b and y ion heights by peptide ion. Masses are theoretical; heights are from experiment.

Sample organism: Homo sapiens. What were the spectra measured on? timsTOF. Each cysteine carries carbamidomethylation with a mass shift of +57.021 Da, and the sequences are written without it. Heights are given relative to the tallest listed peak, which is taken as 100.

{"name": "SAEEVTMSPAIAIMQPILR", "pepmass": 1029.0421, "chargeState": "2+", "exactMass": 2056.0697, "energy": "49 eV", "peakList": {"417.162": [95.9, "b4"], "498.340": [91.9, "y4"], "516.230": [56.7, "b5"], "617.278": [74.3, "b6"], "626.398": [59.5, "y5"], "757.439": [55.4, "y6"], "835.350": [62.2, "b8"], "870.523": [41.9, "y7"], "941.560": [47.3, "y8"], "1054.644": [83.8, "y9"], "1116.524": [63.5, "b11"], "1222.734": [100.0, "y11"]}}

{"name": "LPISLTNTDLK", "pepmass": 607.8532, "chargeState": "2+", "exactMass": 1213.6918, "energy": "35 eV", "peakList": {"375.224": [67.7, "y3"], "411.260": [100.0, "b4"], "476.271": [86.1, "y4"], "590.314": [40.0, "y5"], "691.362": [36.9, "y6"], "804.446": [43.8, "y7"], "891.478": [73.1, "y8"], "955.509": [77.7, "b9"], "1004.562": [80.0, "y9"], "1101.615": [66.2, "y10"]}}

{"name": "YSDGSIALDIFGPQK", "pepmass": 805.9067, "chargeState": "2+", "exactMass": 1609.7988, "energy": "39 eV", "peakList": {"251.103": [75.0, "b2"], "366.130": [40.0, "b3"], "423.151": [58.3, "b4"], "429.246": [79.2, "y4"], "510.183": [30.8, "b5"], "576.314": [65.0, "y5"], "623.267": [26.7, "b6"], "689.398": [45.0, "y6"], "694.304": [39.2, "b7"], "804.425": [65.8, "y7"], "807.388": [100.0, "b8"], "917.509": [8.3, "y8"], "988.546": [45.8, "y9"], "1101.630": [12.5, "y10"], "1447.743": [7.5, "y14"]}}

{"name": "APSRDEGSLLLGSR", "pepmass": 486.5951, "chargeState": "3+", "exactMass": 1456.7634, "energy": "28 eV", "peakList": {"175.119": [68.8, "y1"], "264.132": [30.3, "b5++"], "319.172": [48.2, "y3"], "357.164": [36.2, "b7++"], "432.257": [100.0, "y4"], "545.341": [45.9, "y5"], "642.333": [50.0, "b13++"], "645.344": [45.4, "y12++"], "656.300": [40.8, "b6"], "658.425": [36.7, "y6"], "693.870": [36.2, "y13++"], "713.321": [21.6, "b7"], "800.353": [12.4, "b8"], "913.437": [29.8, "b9"], "1026.521": [11.9, "b10"]}}

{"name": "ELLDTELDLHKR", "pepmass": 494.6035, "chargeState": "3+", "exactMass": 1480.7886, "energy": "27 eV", "peakList": {"356.218": [62.8, "b3"], "391.238": [32.4, "y6++"], "440.273": [43.2, "y3"], "455.759": [49.3, "y7++"], "506.283": [63.5, "y8++"], "553.357": [72.3, "y4"], "563.796": [100.0, "y9++"], "572.293": [62.8, "b5"], "620.338": [89.2, "y10++"], "668.384": [48.0, "y5"], "676.880": [34.4, "y11++"], "781.468": [70.9, "y6"], "910.510": [32.4, "y7"], "1011.558": [16.9, "y8"], "1126.585": [9.5, "y9"]}}